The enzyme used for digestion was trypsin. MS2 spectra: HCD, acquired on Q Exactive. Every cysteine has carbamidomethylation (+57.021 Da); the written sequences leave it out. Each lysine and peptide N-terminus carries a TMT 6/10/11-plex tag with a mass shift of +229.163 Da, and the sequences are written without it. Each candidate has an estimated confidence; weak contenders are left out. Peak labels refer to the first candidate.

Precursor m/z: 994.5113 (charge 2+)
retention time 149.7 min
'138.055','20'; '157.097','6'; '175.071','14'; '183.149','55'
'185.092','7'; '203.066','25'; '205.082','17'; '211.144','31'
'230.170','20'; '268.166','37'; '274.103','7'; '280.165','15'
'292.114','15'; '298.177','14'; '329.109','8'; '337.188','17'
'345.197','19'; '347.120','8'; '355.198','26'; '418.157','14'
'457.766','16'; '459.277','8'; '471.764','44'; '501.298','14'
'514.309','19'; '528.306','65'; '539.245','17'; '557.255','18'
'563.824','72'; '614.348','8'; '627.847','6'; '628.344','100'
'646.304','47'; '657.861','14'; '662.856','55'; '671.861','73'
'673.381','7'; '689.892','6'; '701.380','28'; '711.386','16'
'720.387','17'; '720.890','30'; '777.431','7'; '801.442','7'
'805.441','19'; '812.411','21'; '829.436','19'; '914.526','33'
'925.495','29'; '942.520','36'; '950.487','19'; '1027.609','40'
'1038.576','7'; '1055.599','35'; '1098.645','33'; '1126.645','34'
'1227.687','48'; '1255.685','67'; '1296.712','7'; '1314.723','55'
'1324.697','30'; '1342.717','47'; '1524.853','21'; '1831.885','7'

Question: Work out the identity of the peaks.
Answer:
| m/z | ion |
|---|---|
| 628.344 | b10²⁺ |
| 671.861 | b11²⁺ |
| 563.824 | b9²⁺ |
| 1255.685 | b10 |
| 183.149 | internal PL-CO |
| 662.856 | b11-H2O²⁺ |
| 1314.723 | a11 |
| 1227.687 | a10 |
| 646.304 | y7 |
| 1342.717 | b11 |
| 1027.609 | a8 |
| 268.166 | internal PLG |
| 942.520 | b7 |
| 1055.599 | b8 |
| 1126.645 | b9 |
| 1098.645 | a9 |
| 914.526 | a7 |
| 211.144 | internal PL |
| 720.890 | b12²⁺ iso1 |
| 1324.697 | b11-H2O |
| 925.495 | b7-NH3 |
| 701.380 | b4 |
| 355.198 | internal SPLG |
| 203.066 | internal SD |
| 812.411 | b6-NH3 |
| 230.170 | cleaved tag |
| 829.436 | b6 |
| 805.441 | b14²⁺ |
| 345.197 | b1 |
| 557.255 | internal PLGSSD |
| 205.082 | y2 |
| 720.387 | b12²⁺ |
| 711.386 | b12-H2O²⁺ |
| 292.114 | y3 |
| 280.165 | internal SPL-H2O |
| 298.177 | internal SPL |
| 501.298 | b2 |
| 175.071 | internal SS |
| 418.157 | y5-H2O |
| 347.120 | internal GSSD |
| 185.092 | internal SP |
| 801.442 | a6 |
| 1038.576 | b8-NH3 |
| 673.381 | a4 |
| 274.103 | y3-H2O |
| 157.097 | internal SP-CO |

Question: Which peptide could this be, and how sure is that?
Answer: DRAEGALLAESPLGSSDA - 0.99

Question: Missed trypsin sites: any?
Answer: The enzyme failed to cut after R2, giving a count of 1.